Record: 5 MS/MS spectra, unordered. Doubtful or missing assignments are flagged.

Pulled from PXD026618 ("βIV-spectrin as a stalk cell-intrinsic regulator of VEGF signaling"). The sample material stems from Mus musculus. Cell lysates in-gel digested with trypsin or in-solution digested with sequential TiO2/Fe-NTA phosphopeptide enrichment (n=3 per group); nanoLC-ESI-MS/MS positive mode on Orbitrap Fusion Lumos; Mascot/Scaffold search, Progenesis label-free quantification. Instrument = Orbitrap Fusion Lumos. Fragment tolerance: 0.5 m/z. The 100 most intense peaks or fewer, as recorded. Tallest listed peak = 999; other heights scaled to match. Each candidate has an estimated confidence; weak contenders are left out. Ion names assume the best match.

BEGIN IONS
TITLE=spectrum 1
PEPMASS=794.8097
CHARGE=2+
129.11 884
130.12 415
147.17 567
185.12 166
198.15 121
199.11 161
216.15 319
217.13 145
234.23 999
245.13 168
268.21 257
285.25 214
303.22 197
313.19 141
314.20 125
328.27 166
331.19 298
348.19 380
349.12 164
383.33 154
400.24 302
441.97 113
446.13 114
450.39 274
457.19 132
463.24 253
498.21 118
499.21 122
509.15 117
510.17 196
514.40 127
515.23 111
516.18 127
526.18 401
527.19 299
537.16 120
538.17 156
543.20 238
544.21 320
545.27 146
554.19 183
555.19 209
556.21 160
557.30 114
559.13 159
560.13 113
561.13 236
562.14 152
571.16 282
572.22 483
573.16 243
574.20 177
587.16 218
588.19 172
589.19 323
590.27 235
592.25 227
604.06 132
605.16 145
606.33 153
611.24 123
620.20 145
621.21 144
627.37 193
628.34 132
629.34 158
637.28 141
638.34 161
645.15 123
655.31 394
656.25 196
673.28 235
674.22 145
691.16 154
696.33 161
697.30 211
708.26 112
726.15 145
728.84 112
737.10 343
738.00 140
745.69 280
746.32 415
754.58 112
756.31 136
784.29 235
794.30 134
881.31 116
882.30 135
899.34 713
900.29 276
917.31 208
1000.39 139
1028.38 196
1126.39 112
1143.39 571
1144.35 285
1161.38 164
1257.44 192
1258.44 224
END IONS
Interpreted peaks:
  129.11 y1-18
  147.17 y1
  544.21 y5-98
  216.15 b2
  673.28 y6-98
  285.25 y2-18
  917.31 y8-98
  303.22 y2
  1161.38 y10-98
  199.11 b2-17
  545.27 y5-98 isotope
  313.19 b3-17
  457.19 y4-18
  198.15 b2-18
Call: KSNDEDEES(+79.97)GDRK (98%)
Modified residues: phosphorylation on S9 | Monoisotopic mass: 1587.6050 Da | Residues the ladder does not order: K1-S2, N3-D11

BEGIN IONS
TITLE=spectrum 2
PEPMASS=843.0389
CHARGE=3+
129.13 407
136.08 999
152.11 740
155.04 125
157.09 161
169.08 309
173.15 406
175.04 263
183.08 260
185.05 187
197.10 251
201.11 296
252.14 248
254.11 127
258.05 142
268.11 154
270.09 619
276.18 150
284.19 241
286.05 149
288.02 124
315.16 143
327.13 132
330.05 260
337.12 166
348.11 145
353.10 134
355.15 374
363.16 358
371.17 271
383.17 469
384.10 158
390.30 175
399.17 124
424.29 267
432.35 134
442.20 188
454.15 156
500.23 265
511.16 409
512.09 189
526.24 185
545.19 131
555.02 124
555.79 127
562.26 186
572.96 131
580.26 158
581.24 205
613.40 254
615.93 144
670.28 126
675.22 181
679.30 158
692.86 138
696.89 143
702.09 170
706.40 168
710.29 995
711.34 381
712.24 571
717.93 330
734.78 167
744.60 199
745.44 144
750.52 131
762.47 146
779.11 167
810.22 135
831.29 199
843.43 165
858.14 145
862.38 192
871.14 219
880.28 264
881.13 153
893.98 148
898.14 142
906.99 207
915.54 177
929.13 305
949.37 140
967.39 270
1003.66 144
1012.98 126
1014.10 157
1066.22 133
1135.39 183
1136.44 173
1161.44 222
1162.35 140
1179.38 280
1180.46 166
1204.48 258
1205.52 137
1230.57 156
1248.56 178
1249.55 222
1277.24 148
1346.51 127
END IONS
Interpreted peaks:
  136.08 imm Y
  710.29 y6
  270.09 b3-18
  383.17 b4-18
  173.15 a2
  711.34 y6 isotope
  363.16 y3
  929.13 y16^2 or y17-98^2
  201.11 b2
  967.39 y9-98
  175.04 y1
  183.08 b2-18
  613.40 y5
  526.24 y4
  157.09 y1-18
  384.10 b4-18 isotope
  276.18 y2
  1346.51 y12-98
  670.28 b7
  288.02 b3
Call: LSSLTAPVGEKS(+79.97)PDSTS(+79.97)PSYSTR (60%); alternatively LSSLTAPVGEKS(+79.97)PDS(+79.97)TSPSYSTR (20%)
The site of the modification is ambiguous.

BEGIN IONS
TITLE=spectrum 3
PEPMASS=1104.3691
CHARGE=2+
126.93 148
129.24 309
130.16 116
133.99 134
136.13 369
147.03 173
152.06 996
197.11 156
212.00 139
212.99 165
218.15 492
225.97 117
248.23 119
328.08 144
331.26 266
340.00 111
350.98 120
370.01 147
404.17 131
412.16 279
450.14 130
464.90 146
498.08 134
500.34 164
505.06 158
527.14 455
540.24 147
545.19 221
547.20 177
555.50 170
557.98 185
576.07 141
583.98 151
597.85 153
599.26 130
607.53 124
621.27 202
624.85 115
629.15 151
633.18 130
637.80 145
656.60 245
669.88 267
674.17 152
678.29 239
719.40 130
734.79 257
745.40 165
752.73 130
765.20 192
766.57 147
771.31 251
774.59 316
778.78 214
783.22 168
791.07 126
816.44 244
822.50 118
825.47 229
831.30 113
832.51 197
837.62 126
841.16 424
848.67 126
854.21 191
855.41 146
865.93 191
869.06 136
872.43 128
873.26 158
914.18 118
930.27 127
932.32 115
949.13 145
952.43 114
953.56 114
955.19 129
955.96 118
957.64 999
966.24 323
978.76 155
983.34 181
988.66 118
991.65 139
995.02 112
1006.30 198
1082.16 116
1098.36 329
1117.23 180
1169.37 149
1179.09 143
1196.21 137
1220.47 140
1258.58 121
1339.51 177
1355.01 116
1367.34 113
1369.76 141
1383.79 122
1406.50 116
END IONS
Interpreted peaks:
  218.15 y2
  527.14 b5-98
  841.16 a7 or y14-18^2
  129.24 y1-18
  412.16 b4-98
  331.26 y3
  771.31 b7-98
  816.44 y8-98
  547.20 y5
  1339.51 y11
  147.03 y1
  745.40 y7-98
  197.11 b2-17
  952.43 b8-98
Call: GRES(+79.97)DEDT(+79.97)EDAS(+79.97)ETDLAK (90%); alternatively GRES(+79.97)DEDT(+79.97)EDASET(+79.97)DLAK (5%)
The site of the modification is ambiguous.
Modified residues: phosphorylation on S4, phosphorylation on T8 and phosphorylation on S12 | Monoisotopic mass: 2206.7229 Da | Source protein: Sin3 histone deacetylase corepressor complex component SDS3 (Suds3, Q8BR65) | Organism: Mus musculus | Residues the ladder does not order: G1-D7, T8-E13, T14-D15

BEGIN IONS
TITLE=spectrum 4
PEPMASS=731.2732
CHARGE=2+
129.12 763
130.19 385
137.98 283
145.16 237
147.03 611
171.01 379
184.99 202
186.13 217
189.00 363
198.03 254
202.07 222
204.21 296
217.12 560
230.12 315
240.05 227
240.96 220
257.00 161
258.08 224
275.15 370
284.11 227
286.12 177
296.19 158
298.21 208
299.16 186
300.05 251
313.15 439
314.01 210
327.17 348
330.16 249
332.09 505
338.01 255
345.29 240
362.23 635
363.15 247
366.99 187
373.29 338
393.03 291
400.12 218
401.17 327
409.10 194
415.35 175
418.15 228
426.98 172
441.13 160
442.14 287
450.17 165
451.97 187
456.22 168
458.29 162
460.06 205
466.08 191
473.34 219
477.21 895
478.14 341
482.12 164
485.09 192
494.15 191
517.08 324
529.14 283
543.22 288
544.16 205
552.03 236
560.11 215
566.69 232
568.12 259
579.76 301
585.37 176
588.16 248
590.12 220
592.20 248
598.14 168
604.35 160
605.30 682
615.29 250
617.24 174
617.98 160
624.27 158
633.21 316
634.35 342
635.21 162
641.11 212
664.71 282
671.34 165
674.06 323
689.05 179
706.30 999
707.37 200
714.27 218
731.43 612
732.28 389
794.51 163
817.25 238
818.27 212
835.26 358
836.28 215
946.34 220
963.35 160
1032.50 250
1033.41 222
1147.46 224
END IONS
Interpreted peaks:
  706.30 y6
  477.21 y4
  129.12 y1-18
  605.30 y5
  362.23 y3
  147.03 y1
  217.12 b2
  332.09 b3
  275.15 y2
  189.00 a2
  835.26 y7
  478.14 y4 isotope
  401.17 b4-98
  529.14 b5-98
  1032.50 y9-98
  418.15 y7^2
  1147.46 y10-98
  258.08 y2-17
  836.28 y7 isotope
  707.37 y6 isotope
  963.35 y8
Call: TDDS(+79.97)QETQDSQK (98%)
Modified residues: phosphorylation on S4 | Monoisotopic mass: 1460.5304 Da | Source protein: DNA replication licensing factor MCM3 (Mcm3, P25206) | Organism: Mus musculus | Residues the ladder does not order: T1-D2

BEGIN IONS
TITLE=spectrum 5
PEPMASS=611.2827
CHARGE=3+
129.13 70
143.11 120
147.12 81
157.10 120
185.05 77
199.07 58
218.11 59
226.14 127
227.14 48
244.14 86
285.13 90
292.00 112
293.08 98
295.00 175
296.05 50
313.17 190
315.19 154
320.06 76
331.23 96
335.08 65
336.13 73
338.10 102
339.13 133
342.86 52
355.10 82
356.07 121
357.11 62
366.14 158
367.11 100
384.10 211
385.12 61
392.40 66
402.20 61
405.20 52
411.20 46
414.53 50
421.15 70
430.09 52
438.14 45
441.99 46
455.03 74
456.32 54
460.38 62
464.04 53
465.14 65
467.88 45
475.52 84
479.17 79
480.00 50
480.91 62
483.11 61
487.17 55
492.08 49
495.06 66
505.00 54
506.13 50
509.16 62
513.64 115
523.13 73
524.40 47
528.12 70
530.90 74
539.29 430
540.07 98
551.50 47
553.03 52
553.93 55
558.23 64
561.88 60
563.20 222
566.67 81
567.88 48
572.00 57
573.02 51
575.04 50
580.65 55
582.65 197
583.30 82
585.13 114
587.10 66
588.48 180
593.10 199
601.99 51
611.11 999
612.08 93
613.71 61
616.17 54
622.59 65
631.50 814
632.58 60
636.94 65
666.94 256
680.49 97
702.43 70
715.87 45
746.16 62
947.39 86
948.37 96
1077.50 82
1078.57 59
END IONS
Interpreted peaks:
  539.29 y11-98^2 or y10^2
  666.94 b14-18^2 or y14-98^2
  384.10 b4-18 or y4-98
  313.17 b3-18
  315.19 y3
  226.14 b2-18
  680.49 y13^2
  331.23 b3
  244.14 b2
  147.12 y1
  129.13 y1-18
  702.43 y15-98^2
  465.14 y4-17
  402.20 b4
  218.11 y2
  715.87 y14^2
Call: ENSAAPSPGRPQSAS(+79.97)PAK (95%)
Modified residues: phosphorylation on S15 | Monoisotopic mass: 1830.8262 Da | Source protein: Paralemmin-1 (Palm, Q9Z0P4) | Organism: Mus musculus | Residues the ladder does not order: E1-N2, P6-S15